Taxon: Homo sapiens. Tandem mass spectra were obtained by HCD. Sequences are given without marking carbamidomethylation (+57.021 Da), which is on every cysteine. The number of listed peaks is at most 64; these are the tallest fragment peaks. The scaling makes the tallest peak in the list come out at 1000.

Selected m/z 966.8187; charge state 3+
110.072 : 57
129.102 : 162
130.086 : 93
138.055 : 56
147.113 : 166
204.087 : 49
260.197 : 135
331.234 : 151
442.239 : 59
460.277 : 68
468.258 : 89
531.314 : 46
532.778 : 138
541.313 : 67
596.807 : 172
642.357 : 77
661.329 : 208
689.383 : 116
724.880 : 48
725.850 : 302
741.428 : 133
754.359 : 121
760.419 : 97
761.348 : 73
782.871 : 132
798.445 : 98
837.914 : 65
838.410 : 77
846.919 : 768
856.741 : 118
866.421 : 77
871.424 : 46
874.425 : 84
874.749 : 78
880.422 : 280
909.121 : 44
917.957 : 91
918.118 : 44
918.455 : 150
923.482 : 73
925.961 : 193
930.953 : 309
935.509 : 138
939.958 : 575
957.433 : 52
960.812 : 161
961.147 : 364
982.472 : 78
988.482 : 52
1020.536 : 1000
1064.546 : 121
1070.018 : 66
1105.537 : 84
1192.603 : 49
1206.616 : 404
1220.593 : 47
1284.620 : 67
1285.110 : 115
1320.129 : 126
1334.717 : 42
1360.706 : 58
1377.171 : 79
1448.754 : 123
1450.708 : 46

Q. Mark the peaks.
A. 147.113 is y(1)+, 260.197 is y(2)+, 331.234 is y(3)+, 460.277 is y(4)+, 531.314 is y(5)+, 689.383 is y(7)+, 760.419 is y(8)+, 923.482 is y(9)+, 1020.536 is y(10)+, 1206.616 is y(11)+, 1334.717 is y(12)+, 1448.754 is y(14)+, 724.880 is y(14)++, 917.957 is y(17)++, 982.472 is y(18)++, 442.239 is b(4)+, 541.313 is b(5)+, 642.357 is b(6)+, 741.428 is b(7)+, 798.445 is b(8)+, 935.509 is b(9)+, 468.258 is b(9)++, 1064.546 is b(10)+, 532.778 is b(10)++, 1192.603 is b(11)+, 596.807 is b(11)++, 661.329 is b(12)++, 725.850 is b(13)++, 754.359 is b(14)++, 782.871 is b(15)++, 846.919 is b(16)++, 939.958 is b(17)++, 988.482 is b(18)++, 1070.018 is b(19)++, 1105.537 is b(20)++, 1284.620 is b(24)++, 1320.129 is b(25)++, 129.102 is y(1)-H2O+, 130.086 is y(1)-NH3+, 1220.593 is y(23)-NH3++, 1285.110 is y(24)-NH3++, 837.914 is b(16)-H2O++, 838.410 is b(16)-NH3++, 930.953 is b(17)-H2O++, 960.812 is prec-H2O+++, 961.147 is prec-NH3+++, 110.072 is H immonium, 918.455 is y(17)++ isotope

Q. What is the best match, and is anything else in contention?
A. RGVEVTVGHEQEEGGKWPYAGTAEAIK (confidence 99%)

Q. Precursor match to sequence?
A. Taking 966.8175 as the calculated m/z, the error equals +1.2 ppm.

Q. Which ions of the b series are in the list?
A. b4, b5, b6, b7, b8, b9, b10, b11, b12, b13, b14, b15, b16, b17, b18, b19, b20, b24 and b25.

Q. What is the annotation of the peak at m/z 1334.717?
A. Ion y(12)+ is the peak at m/z 1334.717: the last 12 residues (KWPYAGTAEAIK), charge 1+.

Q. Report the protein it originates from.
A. Glutamine amidotransferase-like class 1 domain-containing protein 3, mitochondrial (GATD3, P0DPI2), residues 188 to 214.